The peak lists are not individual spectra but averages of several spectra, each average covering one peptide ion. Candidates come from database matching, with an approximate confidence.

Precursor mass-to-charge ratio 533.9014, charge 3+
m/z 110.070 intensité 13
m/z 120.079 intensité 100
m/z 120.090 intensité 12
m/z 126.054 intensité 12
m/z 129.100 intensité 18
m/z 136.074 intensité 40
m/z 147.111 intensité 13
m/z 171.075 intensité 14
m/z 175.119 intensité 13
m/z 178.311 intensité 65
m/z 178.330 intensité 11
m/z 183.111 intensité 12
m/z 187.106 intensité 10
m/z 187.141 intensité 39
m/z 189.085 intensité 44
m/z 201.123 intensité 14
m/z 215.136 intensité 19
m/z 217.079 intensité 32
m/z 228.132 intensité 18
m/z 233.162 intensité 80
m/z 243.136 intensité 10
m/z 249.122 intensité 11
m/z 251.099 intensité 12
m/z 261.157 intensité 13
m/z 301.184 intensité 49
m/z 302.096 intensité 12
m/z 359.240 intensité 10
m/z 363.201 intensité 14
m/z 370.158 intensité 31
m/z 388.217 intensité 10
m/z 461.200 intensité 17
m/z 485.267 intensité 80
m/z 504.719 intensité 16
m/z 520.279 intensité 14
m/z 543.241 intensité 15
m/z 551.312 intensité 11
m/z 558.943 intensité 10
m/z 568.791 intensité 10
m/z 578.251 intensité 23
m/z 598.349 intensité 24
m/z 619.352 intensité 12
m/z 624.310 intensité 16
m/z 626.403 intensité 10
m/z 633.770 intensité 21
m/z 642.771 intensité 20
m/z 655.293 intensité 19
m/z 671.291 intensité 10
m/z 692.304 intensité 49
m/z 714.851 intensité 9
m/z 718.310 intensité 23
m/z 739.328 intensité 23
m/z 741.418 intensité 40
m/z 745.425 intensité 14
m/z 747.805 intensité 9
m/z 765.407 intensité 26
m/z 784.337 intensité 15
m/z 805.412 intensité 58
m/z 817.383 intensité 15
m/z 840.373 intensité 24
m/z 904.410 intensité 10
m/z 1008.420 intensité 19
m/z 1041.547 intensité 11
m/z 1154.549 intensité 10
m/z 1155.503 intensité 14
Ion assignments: y1 +R (175.119) | y4 +YWM (655.293) | y5 +E (784.337) | y6^2+ +H (461.200) | y7 +S (1008.420) | y7^2+ (504.719) | y8 +F (1155.503) | y8^2+ (578.251) | y9^2+ +E (642.771) | y10^2+ +V (692.304) | b2 +SE (217.079) | y9-18^2+ (633.770) | a2 (189.085) | immonium H (110.070) | immonium F (120.079) | immonium Y (136.074)
Putative peptide: SEVEFSHEYWMR
Reliability: 99%
Could also be: none close
Calculated mass: 1598.6824 Da
Matched intensity: 31%
Protein's organism: Escherichia coli
Residues the ladder does not order: S1-E2, Y9-M11

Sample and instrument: The sample was sourced from Escherichia coli. Fragmentation = HCD.